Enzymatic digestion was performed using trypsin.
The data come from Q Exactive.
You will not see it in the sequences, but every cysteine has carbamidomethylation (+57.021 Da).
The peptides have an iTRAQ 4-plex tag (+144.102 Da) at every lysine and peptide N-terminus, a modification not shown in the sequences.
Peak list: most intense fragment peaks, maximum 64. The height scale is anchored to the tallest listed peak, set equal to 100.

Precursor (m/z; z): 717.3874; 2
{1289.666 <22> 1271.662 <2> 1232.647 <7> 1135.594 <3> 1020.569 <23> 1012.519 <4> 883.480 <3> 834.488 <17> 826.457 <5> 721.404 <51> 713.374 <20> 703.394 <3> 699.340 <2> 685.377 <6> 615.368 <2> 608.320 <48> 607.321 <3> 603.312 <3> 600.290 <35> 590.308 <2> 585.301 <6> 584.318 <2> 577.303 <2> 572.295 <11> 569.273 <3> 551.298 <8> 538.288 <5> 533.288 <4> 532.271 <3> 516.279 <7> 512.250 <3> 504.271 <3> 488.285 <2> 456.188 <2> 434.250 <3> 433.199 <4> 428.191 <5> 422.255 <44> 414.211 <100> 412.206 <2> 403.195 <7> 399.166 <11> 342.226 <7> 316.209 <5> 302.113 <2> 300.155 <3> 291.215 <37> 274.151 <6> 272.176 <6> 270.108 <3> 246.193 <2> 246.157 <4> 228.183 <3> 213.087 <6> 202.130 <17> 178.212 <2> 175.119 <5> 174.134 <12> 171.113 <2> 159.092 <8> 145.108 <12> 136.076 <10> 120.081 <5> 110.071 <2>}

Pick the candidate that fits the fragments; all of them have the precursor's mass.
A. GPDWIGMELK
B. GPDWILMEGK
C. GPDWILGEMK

GPDWILGEMK, listed as C.

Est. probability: 99%
Fragment annotation: 145.108 = intact tag, 159.092 = immonium W, 171.113 = internal LG, 174.134 = a1, 202.130 = b1, 213.087 = internal PD, 291.215 = y1, 300.155 = internal LGE, 302.113 = internal DW, 399.166 = internal PDW, 414.211 = b3, 422.255 = y2, 512.250 = internal PDWI, 533.288 = y3-18, 551.298 = y3, 572.295 = a4, 590.308 = y4-18, 600.290 = b4, 608.320 = y4, 685.377 = a5, 703.394 = y5-18, 713.374 = b5, 721.404 = y5, 826.457 = b6, 834.488 = y6, 883.480 = b7, 1012.519 = b8, 1020.569 = y7, 1135.594 = y8, 1232.647 = y9